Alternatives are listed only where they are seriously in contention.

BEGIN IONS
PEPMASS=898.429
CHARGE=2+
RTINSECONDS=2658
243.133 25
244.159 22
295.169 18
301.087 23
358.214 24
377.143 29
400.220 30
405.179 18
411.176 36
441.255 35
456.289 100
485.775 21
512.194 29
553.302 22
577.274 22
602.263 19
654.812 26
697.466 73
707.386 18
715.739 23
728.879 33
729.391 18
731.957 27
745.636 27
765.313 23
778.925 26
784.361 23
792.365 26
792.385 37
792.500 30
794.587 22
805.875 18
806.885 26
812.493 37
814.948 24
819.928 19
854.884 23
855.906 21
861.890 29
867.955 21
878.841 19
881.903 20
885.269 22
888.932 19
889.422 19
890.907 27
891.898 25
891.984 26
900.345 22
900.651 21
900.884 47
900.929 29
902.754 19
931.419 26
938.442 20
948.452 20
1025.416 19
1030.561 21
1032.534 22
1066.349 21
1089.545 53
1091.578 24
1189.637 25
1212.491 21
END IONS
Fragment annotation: 456.289 is y4 | 697.466 is y6 | 812.493 is y7 | 889.422 is precursor-H2O++ | 1212.491 is b10
Suggested sequence: VNFNDC[Carbamidomethyl]SFDLKPLAR
Reliability: 0.90
Not ruled out: none found
Mods: carbamidomethylation on C6; Chemical formula: C79H122N22O24S; Measured neutral mass: 1794.843 Da; Stretches of unproven order: V1-F8, P12-R15

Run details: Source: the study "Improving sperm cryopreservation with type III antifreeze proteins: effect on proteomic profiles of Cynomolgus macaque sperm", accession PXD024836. Conditions of this sample: organism: Macaca fascicularis; material: sperm. Digestion was done with trypsin. Instrument of acquisition: timsTOF Pro.